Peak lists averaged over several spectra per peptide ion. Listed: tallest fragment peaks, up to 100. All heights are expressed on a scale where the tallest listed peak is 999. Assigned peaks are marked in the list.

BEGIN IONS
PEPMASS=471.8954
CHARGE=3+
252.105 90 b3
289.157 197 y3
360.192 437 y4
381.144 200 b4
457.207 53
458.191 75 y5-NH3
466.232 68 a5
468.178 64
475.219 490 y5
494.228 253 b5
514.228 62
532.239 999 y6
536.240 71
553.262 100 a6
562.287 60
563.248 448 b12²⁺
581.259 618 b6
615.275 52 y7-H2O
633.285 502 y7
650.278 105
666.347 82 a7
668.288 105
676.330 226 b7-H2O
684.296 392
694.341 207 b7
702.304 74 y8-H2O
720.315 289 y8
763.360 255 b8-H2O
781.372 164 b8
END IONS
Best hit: GGHELSLSTGN(+0.98)AGGR
Match probability: 0.99
Other possibilities: none
Modified residues: deamidation on N11
Chemical formula: C56H92N20O23
Monoisotopic mass: 1412.6644 Da
Matched intensity: 86%
Bonds covered: 10 of 14
Order not fixed by the main ion series: G1-H3, G13-R15

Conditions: The sample analysed here came from Zea mays. Tandem mass spectra were obtained by CID.